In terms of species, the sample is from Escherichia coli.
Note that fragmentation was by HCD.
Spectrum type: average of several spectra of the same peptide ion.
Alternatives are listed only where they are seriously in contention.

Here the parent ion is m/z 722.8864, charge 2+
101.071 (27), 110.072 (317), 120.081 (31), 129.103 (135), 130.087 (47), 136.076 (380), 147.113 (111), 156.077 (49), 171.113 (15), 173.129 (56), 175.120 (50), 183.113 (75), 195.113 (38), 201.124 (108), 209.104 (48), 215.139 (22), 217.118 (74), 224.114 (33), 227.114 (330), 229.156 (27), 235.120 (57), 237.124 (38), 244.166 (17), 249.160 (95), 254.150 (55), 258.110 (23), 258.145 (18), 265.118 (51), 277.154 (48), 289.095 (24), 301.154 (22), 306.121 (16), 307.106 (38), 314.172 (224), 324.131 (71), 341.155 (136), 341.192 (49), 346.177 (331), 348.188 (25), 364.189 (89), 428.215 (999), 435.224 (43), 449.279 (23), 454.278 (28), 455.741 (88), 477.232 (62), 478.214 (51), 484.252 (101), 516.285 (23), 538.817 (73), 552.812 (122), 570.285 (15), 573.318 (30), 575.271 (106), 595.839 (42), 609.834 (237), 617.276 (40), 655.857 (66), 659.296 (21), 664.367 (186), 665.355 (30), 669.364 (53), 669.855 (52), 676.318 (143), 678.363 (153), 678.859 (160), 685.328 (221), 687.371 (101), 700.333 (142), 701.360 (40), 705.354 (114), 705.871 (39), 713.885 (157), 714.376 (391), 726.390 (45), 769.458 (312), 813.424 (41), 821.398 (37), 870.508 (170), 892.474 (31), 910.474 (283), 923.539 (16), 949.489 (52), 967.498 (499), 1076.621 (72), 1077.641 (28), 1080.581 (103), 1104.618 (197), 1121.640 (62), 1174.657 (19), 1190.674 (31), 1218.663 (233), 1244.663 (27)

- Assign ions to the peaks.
  227.114 y(2) | 341.155 y(3) | 478.214 y(4) | 575.271 y(5) | 676.318 y(6) | 769.458 b(7) | 870.508 b(8) | 1104.618 b(10) | 552.812 b(10) 2+ | 1218.663 b(11) | 609.834 b(11) 2+ | 678.363 b(12) 2+ | 209.104 y(2)-H2O | 324.131 y(3)-NH3 | 659.296 y(6)-NH3 | 254.150 b(3)-H2O | 669.364 b(12)-H2O 2+ | 669.855 b(12)-NH3 2+ | 244.166 a(3) | 1076.621 a(10) | 1190.674 a(11) | 713.885 precursor-H2O 2+ | 714.376 precursor-NH3 2+ | 110.072 immonium H | 678.859 b(12) 2+ isotope | 1077.641 a(10) isotope

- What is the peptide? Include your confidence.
  GTLIRLDTPHNHA
P(correct): 99%